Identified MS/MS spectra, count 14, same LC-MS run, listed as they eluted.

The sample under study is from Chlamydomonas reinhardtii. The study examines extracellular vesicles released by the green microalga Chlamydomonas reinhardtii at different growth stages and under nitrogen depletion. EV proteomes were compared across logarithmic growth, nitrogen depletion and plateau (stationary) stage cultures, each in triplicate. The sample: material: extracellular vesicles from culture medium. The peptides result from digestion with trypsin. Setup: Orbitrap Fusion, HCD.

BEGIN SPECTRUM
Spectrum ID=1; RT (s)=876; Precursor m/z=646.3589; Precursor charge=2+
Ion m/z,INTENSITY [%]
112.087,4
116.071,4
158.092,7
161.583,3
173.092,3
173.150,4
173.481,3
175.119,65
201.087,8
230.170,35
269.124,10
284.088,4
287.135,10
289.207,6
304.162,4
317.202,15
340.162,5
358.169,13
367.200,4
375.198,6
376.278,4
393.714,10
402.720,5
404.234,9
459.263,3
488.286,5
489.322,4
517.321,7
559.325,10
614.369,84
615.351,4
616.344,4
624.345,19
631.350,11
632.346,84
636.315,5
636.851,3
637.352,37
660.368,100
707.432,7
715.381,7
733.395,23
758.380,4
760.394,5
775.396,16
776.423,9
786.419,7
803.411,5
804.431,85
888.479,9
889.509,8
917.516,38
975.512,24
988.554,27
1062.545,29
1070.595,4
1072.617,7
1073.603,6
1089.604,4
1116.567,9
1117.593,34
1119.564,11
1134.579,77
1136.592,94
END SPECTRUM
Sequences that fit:
1. (+229.16)-SSLDTAIAER (almost certain)
PTMs: a TMT 6/10/11-plex tag on the N-terminus; Elemental formula: C51[13C]4H95N14[15N]O20; Cleavages seen: 9 of 9; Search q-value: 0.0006; Residues the ladder does not order: none
Peak identities: 112.087 is R-NH3 immonium | 158.092 is y1-NH3 | 173.092 is int(TA) | 175.119 is y1 | 201.087 is int(AE) | 230.170 is whole tag | 287.135 is y2-NH3 | 289.207 is a1 | 304.162 is y2 | 317.202 is b1 | 358.169 is y3-NH3 | 375.198 is y3 | 404.234 is b2 | 488.286 is y4 | 489.322 is a3 | 517.321 is b3 | 559.325 is y5 | 632.346 is b4 | 637.352 is precursor-H2O 2+ | 660.368 is y6 | 715.381 is b5-H2O | 733.395 is b5 | 775.396 is y7 | 786.419 is b6-H2O | 804.431 is b6 | 888.479 is y8 | 917.516 is b7 | 975.512 is y9 | 988.554 is b8 | 1089.604 is a9 | 1117.593 is b9

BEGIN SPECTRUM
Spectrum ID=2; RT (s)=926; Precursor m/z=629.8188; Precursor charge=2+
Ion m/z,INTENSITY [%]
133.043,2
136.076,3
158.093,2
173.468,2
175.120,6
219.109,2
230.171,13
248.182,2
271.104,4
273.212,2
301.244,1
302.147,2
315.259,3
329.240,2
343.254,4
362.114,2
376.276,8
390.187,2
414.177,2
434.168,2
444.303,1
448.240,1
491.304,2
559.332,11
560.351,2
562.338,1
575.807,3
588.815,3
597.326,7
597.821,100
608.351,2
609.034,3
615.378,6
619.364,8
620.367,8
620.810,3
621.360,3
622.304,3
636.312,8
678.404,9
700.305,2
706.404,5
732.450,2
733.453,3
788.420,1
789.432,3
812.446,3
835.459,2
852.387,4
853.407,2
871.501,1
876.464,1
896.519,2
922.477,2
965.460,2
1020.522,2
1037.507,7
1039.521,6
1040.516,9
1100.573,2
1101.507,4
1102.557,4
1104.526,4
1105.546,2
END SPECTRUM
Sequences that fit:
1. (+229.16)-LTDFM(+15.99)SSGR (highly likely)
PTMs: a TMT 6/10/11-plex tag on the N-terminus and oxidation on M5; Elemental formula: C50[13C]4H88N13[15N]O18S; Cleavages seen: 5 of 8; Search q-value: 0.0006; Residues the ladder does not order: M5-G8
Peak identities: 158.093 is y1-NH3 | 175.120 is y1 | 230.171 is whole tag | 302.147 is y3-NH3 | 315.259 is a1 | 343.254 is b1 | 444.303 is b2 | 559.332 is b3 | 597.821 is precursor-CH4SO 2+ | 620.810 is precursor-H2O 2+ | 636.312 is y6-CH4SO | 678.404 is a4 | 700.305 is y6 | 706.404 is b4 | 789.432 is b5-CH4SO | 852.387 is y8-CH4SO | 876.464 is b6-CH4SO | 1020.522 is b8-CH4SO

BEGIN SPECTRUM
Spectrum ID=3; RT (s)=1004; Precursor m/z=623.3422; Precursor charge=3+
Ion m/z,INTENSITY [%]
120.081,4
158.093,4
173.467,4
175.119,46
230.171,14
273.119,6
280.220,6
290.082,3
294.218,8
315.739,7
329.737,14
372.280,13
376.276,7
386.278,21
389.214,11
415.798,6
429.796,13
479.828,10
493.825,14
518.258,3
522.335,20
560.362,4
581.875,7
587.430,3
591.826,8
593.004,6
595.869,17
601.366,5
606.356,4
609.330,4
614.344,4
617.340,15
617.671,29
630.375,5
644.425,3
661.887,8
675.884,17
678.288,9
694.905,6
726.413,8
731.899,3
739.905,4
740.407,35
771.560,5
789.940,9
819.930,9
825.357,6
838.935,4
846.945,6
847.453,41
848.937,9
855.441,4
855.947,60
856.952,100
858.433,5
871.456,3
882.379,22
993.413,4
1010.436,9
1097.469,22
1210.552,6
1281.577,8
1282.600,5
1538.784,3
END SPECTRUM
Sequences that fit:
1. (+229.16)-K(+229.16)ALSQGFC(+57.02)EVDR (almost certain)
PTMs: a TMT 6/10/11-plex tag on the N-terminus, a TMT 6/10/11-plex tag on K1 and carbamidomethylation on C8; Elemental formula: C75[13C]8H136N20[15N]2O24S; Cleavages seen: 11 of 11; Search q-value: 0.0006; Residues the ladder does not order: none
Peak identities: 120.081 is F immonium | 158.093 is y1-NH3 | 175.119 is y1 | 230.171 is whole tag | 273.119 is y2-NH3 | 290.082 is int(C(+57.02)E) | 294.218 is b1 2+ | 329.737 is b2 2+ | 386.278 is b3 2+ | 389.214 is y3 | 429.796 is b4 2+ | 493.825 is b5 2+ | 518.258 is y4 | 522.335 is b6 2+ | 587.430 is b1 | 595.869 is b7 2+ | 617.340 is precursor-H2O 3+ | 617.671 is precursor-NH3 3+ | 675.884 is b8 2+ | 678.288 is y5 | 731.899 is b9-NH3 2+ | 740.407 is b9 2+ | 789.940 is b10 2+ | 825.357 is y6 | 838.935 is b11-NH3 2+ | 847.453 is b11 2+ | 882.379 is y7 | 993.413 is y8-NH3 | 1010.436 is y8 | 1097.469 is y9 | 1210.552 is y10

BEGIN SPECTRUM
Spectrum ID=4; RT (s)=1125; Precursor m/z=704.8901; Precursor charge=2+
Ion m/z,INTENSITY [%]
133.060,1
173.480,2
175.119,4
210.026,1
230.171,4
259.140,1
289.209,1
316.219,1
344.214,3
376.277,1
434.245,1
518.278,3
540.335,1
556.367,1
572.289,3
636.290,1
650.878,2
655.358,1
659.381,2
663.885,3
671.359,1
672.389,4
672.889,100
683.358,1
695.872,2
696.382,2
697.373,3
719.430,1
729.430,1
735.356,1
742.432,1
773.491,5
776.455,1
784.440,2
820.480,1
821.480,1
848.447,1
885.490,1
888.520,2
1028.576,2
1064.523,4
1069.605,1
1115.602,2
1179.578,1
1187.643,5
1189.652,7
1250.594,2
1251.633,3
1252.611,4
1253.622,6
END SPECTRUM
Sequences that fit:
1. (+229.16)-SGM(+15.99)DVITLATR (highly likely)
PTMs: a TMT 6/10/11-plex tag on the N-terminus and oxidation on M3; Elemental formula: C56[13C]4H106N15[15N]O20S; Cleavages seen: 6 of 10; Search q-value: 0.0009; Residues the ladder does not order: S1-G2, T7-T10
Peak identities: 175.119 is y1 | 230.171 is whole tag | 259.140 is y2-NH3 | 289.209 is a1 | 518.278 is y9 2+ | 572.289 is b4-CH4SO | 636.290 is b4 | 671.359 is b5-CH4SO | 672.889 is precursor-CH4SO 2+ | 696.382 is precursor-NH3 2+ | 735.356 is b5 | 773.491 is y7 | 784.440 is b6-CH4SO | 848.447 is b6 | 885.490 is b7-CH4SO | 888.520 is y8 | 1028.576 is y10-CH4SO | 1115.602 is b9-H2O

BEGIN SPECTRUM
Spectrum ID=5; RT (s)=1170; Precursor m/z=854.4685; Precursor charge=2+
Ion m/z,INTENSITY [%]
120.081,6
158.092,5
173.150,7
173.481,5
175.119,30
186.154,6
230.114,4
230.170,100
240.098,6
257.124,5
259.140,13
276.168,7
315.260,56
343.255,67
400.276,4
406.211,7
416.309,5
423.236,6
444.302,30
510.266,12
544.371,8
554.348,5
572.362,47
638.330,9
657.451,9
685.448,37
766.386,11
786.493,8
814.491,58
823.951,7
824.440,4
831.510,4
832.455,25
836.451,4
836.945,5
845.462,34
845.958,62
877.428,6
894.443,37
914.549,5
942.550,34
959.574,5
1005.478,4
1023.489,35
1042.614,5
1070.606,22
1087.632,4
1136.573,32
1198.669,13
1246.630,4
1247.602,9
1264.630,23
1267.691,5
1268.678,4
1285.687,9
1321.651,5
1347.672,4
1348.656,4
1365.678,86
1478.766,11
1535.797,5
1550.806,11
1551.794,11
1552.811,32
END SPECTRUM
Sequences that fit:
1. (+229.16)-ITQLEQQQSFTR (almost certain)
PTMs: a TMT 6/10/11-plex tag on the N-terminus; Elemental formula: C71[13C]4H123N20[15N]O24; Cleavages seen: 11 of 11; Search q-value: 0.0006; Residues the ladder does not order: none
Peak identities: 120.081 is F immonium | 158.092 is y1-NH3 | 175.119 is y1 | 230.114 is int(TQ) | 230.170 is whole tag | 257.124 is int(QQ) | 259.140 is y2-NH3 | 276.168 is y2 | 315.260 is a1 | 343.255 is b1 | 406.211 is y3-NH3 | 416.309 is a2 | 423.236 is y3 | 444.302 is b2 | 510.266 is y4 | 544.371 is a3 | 554.348 is b3-H2O | 572.362 is b3 | 638.330 is y5 | 657.451 is a4 | 685.448 is b4 | 766.386 is y6 | 786.493 is a5 | 814.491 is b5 | 845.462 is precursor-H2O 2+ | 845.958 is precursor-NH3 2+ | 894.443 is y7 | 914.549 is a6 | 942.550 is b6 | 1005.478 is y8-H2O | 1023.489 is y8 | 1042.614 is a7 | 1070.606 is b7 | 1136.573 is y9 | 1198.669 is b8 | 1246.630 is y10-H2O | 1247.602 is y10-NH3 | 1264.630 is y10 | 1267.691 is b9-H2O | 1268.678 is b9-NH3 | 1285.687 is b9 | 1347.672 is y11-H2O | 1348.656 is y11-NH3 | 1365.678 is y11

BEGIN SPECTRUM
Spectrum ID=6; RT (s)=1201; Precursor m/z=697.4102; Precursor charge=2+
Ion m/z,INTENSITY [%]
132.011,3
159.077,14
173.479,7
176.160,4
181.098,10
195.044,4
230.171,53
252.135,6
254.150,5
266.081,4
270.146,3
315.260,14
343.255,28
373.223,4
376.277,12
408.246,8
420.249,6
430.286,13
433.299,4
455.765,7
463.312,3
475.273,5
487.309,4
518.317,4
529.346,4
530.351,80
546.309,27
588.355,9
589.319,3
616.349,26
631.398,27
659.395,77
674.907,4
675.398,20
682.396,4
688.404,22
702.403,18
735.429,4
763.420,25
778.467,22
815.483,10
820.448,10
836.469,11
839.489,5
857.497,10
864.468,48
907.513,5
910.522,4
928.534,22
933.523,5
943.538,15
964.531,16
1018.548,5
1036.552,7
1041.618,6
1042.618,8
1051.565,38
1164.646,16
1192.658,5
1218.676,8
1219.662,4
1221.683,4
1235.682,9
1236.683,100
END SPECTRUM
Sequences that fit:
1. (+229.16)-LSGEFTPGK(+229.16) (almost certain)
PTMs: a TMT 6/10/11-plex tag on the N-terminus and a TMT 6/10/11-plex tag on K9; Elemental formula: C58[13C]8H106N12[15N]2O18; Cleavages seen: 8 of 8; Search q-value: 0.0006; Residues the ladder does not order: none
Peak identities: 230.171 is whole tag | 315.260 is a1 | 343.255 is b1 | 376.277 is y1 | 430.286 is b2 | 433.299 is y2 | 487.309 is b3 | 530.351 is y3 | 588.355 is a4 | 616.349 is b4 | 631.398 is y4 | 688.404 is precursor-H2O 2+ | 735.429 is a5 | 763.420 is b5 | 778.467 is y5 | 836.469 is a6 | 864.468 is b6 | 907.513 is y6 | 964.531 is y7 | 1018.548 is b8 | 1051.565 is y8

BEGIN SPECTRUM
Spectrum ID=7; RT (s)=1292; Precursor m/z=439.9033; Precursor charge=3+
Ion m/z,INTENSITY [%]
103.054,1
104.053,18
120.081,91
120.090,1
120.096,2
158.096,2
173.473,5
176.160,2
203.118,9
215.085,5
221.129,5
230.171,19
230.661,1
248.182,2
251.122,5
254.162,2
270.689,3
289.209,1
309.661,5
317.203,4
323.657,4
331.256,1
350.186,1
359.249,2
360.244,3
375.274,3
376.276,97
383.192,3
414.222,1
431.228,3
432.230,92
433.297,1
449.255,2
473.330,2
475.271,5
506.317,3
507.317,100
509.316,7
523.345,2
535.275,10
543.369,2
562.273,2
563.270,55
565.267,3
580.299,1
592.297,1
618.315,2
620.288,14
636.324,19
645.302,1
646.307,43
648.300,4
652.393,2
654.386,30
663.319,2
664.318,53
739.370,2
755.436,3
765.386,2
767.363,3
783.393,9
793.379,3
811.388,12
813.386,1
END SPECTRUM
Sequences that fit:
1. (+229.16)-SDMTFMK(+229.16) (almost certain)
PTMs: a TMT 6/10/11-plex tag on the N-terminus and a TMT 6/10/11-plex tag on K7; Elemental formula: C52[13C]8H98N10[15N]2O16S2; Cleavages seen: 6 of 6; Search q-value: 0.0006; Residues the ladder does not order: none
Peak identities: 104.053 is M immonium | 120.081 is F immonium | 230.171 is whole tag | 254.162 is y2 2+ | 289.209 is a1 | 317.203 is b1 | 359.249 is y1-NH3 | 376.276 is y1 | 414.222 is b2-H2O | 432.230 is b2 | 507.317 is y2 | 535.275 is a3 | 563.270 is b3 | 636.324 is a4 | 646.307 is b4-H2O | 654.386 is y3 | 664.318 is b4 | 755.436 is y4 | 783.393 is a5 | 793.379 is b5-H2O | 811.388 is b5

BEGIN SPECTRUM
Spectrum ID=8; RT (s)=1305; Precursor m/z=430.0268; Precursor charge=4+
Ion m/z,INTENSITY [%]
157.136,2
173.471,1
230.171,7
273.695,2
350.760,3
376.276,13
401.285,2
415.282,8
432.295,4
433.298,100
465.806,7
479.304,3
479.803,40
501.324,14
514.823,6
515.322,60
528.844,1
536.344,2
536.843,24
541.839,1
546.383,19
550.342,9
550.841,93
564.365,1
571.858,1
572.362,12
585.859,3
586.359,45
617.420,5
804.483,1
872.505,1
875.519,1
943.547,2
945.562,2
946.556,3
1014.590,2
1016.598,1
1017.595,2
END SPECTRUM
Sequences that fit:
1. (+229.16)-LK(+229.16)EEAAALGK(+229.16) (almost certain)
PTMs: a TMT 6/10/11-plex tag on the N-terminus, a TMT 6/10/11-plex tag on K2 and a TMT 6/10/11-plex tag on K10; Elemental formula: C69[13C]12H140N15[15N]3O21; Cleavages seen: 8 of 9; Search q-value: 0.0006; Residues the ladder does not order: L1-K2
Peak identities: 230.171 is whole tag | 273.695 is y3 2+ | 350.760 is b2 2+ | 376.276 is y1 | 415.282 is b3 2+ | 433.298 is y2 | 479.803 is b4 2+ | 515.322 is b5 2+ | 541.839 is b6-H2O 2+ | 546.383 is y3 | 550.841 is b6 2+ | 586.359 is b7 2+ | 617.420 is y4

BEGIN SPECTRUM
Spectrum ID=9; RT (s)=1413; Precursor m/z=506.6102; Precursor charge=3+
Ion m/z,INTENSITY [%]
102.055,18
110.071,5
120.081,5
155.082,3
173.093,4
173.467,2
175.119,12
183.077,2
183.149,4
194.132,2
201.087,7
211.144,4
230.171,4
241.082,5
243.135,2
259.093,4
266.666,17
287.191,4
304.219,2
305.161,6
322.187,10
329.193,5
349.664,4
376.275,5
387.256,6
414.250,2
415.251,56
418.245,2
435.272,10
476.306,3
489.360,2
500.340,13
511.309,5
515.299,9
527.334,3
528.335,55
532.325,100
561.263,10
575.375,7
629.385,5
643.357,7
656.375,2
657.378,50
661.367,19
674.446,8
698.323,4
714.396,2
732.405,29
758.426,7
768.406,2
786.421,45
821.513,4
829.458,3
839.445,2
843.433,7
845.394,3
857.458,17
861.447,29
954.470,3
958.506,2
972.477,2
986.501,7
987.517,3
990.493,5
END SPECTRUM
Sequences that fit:
1. (+229.16)-GQLEEAEPLFR (almost certain)
PTMs: a TMT 6/10/11-plex tag on the N-terminus; Elemental formula: C65[13C]4H109N16[15N]O21; Cleavages seen: 10 of 10; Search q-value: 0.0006; Residues the ladder does not order: none
Peak identities: 102.055 is E immonium | 120.081 is F immonium | 173.093 is int(EA-CO) | 175.119 is y1 | 183.077 is int(EA-H2O) | 183.149 is int(PL-CO) | 201.087 is int(EA) | 211.144 is int(PL) | 230.171 is whole tag | 241.082 is int(EE-H2O) | 243.135 is int(LE) | 259.093 is int(EE) | 266.666 is y4 2+ | 287.191 is b1 | 305.161 is y2-NH3 | 322.187 is y2 | 387.256 is a2 | 415.251 is b2 | 418.245 is y3-NH3 | 435.272 is y3 | 500.340 is a3 | 511.309 is b3-NH3 | 515.299 is y4-NH3 | 528.335 is b3 | 532.325 is y4 | 629.385 is a4 | 643.357 is y5-H2O | 657.378 is b4 | 661.367 is y5 | 714.396 is y6-H2O | 732.405 is y6 | 758.426 is a5 | 768.406 is b5-H2O | 786.421 is b5 | 829.458 is a6 | 839.445 is b6-H2O | 843.433 is y7-H2O | 857.458 is b6 | 861.447 is y7 | 958.506 is a7 | 972.477 is y8-H2O | 986.501 is b7 | 990.493 is y8
Another precursor seems to contribute: (+229.16)-FVVVFHGAEER [z=3] - 476.306 is b2 | 561.263 is y5 | 575.375 is b3 | 674.446 is b4 | 698.323 is y6 | 821.513 is b5 | 845.394 is y7

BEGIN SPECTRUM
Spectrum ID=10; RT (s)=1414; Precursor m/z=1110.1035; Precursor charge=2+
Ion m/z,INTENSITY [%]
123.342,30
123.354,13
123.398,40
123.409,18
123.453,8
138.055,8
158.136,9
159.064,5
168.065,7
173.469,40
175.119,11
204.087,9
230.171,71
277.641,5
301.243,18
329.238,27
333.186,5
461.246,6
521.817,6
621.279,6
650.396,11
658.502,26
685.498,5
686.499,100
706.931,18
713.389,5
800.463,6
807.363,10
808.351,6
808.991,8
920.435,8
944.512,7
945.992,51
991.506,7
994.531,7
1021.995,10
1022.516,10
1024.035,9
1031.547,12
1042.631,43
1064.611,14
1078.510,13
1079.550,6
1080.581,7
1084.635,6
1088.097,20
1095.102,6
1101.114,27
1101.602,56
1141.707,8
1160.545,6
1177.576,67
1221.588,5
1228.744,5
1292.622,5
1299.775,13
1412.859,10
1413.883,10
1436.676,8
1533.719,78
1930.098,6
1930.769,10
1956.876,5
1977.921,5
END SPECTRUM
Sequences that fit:
1. (+229.16)-VK(+229.16)PGSDVSALWC(+57.02)QTGR (almost certain)
PTMs: a TMT 6/10/11-plex tag on the N-terminus, a TMT 6/10/11-plex tag on K2 and carbamidomethylation on C12; Elemental formula: C91[13C]8H161N25[15N]2O28S; Cleavages seen: 14 of 15; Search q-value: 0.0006; Residues the ladder does not order: G4-S5
Peak identities: 175.119 is y1 | 230.171 is whole tag | 301.243 is a1 | 329.238 is b1 | 333.186 is y3 | 461.246 is y4 | 621.279 is y5 | 650.396 is b9 2+ | 658.502 is a2 | 686.499 is b2 | 706.931 is b10 2+ | 807.363 is y6 | 920.435 is y7 | 945.992 is y15 2+ | 994.531 is b14 2+ | 1042.631 is b6 | 1078.510 is y9 | 1101.114 is precursor-H2O 2+ | 1101.602 is precursor-NH3 2+ | 1141.707 is b7 | 1160.545 is y10-NH3 | 1177.576 is y10 | 1228.744 is b8 | 1292.622 is y11 | 1299.775 is b9 | 1412.859 is b10 | 1436.676 is y13 | 1533.719 is y14

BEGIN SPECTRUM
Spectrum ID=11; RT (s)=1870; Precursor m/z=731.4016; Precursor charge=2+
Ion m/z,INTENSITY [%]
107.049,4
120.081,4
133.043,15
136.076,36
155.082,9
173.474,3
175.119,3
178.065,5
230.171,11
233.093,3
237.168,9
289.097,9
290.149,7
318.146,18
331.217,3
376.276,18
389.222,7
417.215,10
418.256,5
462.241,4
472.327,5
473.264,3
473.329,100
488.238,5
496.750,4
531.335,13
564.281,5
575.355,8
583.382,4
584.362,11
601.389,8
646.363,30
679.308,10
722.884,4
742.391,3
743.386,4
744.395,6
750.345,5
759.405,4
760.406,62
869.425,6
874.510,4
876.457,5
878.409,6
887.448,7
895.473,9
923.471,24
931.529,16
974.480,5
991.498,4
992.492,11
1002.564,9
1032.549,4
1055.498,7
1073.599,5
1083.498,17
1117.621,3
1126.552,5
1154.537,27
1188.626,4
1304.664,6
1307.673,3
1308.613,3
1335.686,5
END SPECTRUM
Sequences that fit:
1. (+229.16)-DQIWDSILSR (highly likely)
PTMs: a TMT 6/10/11-plex tag on the N-terminus; Elemental formula: C62[13C]4H105N16[15N]O20; Cleavages seen: 6 of 9; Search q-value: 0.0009; Residues the ladder does not order: W4-D5, I7-S9
Peak identities: 175.119 is y1 | 230.171 is whole tag | 473.264 is b2 | 575.355 is y5 | 722.884 is precursor-NH3 2+ | 869.425 is b5-H2O | 876.457 is y7 | 887.448 is b5 | 974.480 is b6 | 1117.621 is y9

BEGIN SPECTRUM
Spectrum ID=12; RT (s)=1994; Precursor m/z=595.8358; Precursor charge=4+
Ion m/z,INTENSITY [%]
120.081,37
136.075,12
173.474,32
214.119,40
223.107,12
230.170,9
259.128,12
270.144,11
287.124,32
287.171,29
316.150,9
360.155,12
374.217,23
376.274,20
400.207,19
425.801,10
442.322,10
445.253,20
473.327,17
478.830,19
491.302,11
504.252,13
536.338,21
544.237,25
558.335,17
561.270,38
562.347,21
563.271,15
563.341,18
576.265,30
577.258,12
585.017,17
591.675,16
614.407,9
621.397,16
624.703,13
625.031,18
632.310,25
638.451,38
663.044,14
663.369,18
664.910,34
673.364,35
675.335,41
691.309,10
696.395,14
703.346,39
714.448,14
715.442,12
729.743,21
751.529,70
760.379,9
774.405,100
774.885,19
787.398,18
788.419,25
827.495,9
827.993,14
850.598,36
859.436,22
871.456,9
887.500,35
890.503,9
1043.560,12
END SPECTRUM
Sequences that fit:
1. (+229.16)-VLPVLVLGGDGGSGAGVAAGGGASGR (highly likely)
PTMs: a TMT 6/10/11-plex tag on the N-terminus; Elemental formula: C99[13C]4H175N30[15N]O33; Cleavages seen: 8 of 25; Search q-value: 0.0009; Residues the ladder does not order: V1-L2, P3-L5, L7-A15, G16-V17, G21-R26
Peak identities: 230.170 is whole tag | 442.322 is b2 | 504.252 is y6 | 561.270 is y7 | 632.310 is y8 | 703.346 is y9 | 751.529 is b5 | 850.598 is b6 | 859.436 is y11

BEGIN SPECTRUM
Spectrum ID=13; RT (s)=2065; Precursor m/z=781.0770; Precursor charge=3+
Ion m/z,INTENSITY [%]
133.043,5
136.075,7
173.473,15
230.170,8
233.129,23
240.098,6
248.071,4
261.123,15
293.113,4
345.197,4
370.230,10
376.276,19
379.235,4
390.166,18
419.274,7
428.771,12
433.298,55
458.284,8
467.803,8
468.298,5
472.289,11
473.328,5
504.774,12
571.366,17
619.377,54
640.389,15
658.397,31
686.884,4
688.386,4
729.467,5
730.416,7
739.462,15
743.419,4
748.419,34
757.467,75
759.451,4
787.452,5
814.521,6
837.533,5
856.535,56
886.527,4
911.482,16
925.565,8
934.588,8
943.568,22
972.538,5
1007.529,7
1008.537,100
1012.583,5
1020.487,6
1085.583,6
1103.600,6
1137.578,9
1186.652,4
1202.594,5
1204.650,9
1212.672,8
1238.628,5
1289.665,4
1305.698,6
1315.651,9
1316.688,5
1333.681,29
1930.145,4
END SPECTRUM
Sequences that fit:
1. (+229.16)-DLLSVVSC(+57.02)TEPYEWGK(+229.16) (almost certain)
PTMs: a TMT 6/10/11-plex tag on the N-terminus, carbamidomethylation on C8 and a TMT 6/10/11-plex tag on K16; Elemental formula: C100[13C]8H167N21[15N]2O32S; Cleavages seen: 15 of 15; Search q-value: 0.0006; Residues the ladder does not order: none
Peak identities: 133.043 is C(cam) immonium | 136.075 is Y immonium | 230.170 is whole tag | 233.129 is int(PY-CO) | 248.071 is int(SC(+57.02)) | 261.123 is int(PY) | 293.113 is int(YE) | 345.197 is b1 | 376.276 is y1 | 390.166 is int(EPY) | 433.298 is y2 | 458.284 is b2 | 504.774 is y6 2+ | 571.366 is b3 | 619.377 is y3 | 640.389 is b4-H2O | 658.397 is b4 | 729.467 is a5 | 730.416 is y4-H2O | 739.462 is b5-H2O | 748.419 is y4 | 757.467 is b5 | 856.535 is b6 | 911.482 is y5 | 925.565 is b7-H2O | 943.568 is b7 | 1008.537 is y6 | 1085.583 is b8-H2O | 1103.600 is b8 | 1137.578 is y7 | 1204.650 is b9 | 1238.628 is y8 | 1305.698 is a10 | 1333.681 is b10
Another precursor seems to contribute: (+229.16)-TAGTQVVLEPEQVVLAGFPR [z=3] - 688.386 is b5 | 759.451 is y7 | 787.452 is b6 | 1212.672 is y11

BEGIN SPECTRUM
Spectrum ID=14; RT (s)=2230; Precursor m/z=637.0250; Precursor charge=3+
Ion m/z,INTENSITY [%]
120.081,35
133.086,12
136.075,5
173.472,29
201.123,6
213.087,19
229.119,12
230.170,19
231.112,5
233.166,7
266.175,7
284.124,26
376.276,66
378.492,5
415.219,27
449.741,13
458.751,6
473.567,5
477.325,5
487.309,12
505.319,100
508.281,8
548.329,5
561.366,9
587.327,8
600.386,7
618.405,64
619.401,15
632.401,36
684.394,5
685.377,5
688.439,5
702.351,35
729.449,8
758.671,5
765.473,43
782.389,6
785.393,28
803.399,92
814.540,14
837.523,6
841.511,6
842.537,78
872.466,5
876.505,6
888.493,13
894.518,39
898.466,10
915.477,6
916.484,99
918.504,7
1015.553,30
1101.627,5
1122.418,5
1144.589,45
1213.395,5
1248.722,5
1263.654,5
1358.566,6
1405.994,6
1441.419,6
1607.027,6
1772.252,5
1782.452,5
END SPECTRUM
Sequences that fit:
1. (+229.16)-EVEDTLVEFLEK(+229.16) (almost certain)
PTMs: a TMT 6/10/11-plex tag on the N-terminus and a TMT 6/10/11-plex tag on K12; Elemental formula: C81[13C]8H143N15[15N]2O28; Cleavages seen: 9 of 11; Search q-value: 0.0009; Residues the ladder does not order: E1-E3
Peak identities: 120.081 is F immonium | 201.123 is int(VE-CO) | 229.119 is int(VE) | 230.170 is whole tag | 376.276 is y1 | 487.309 is y2-H2O | 505.319 is y2 | 587.327 is b3 | 600.386 is y3-H2O | 618.405 is y3 | 702.351 is b4 | 765.473 is y4 | 785.393 is b5-H2O | 803.399 is b5 | 876.505 is y5-H2O | 888.493 is a6 | 894.518 is y5 | 898.466 is b6-H2O | 916.484 is b6 | 1015.553 is b7 | 1144.589 is b8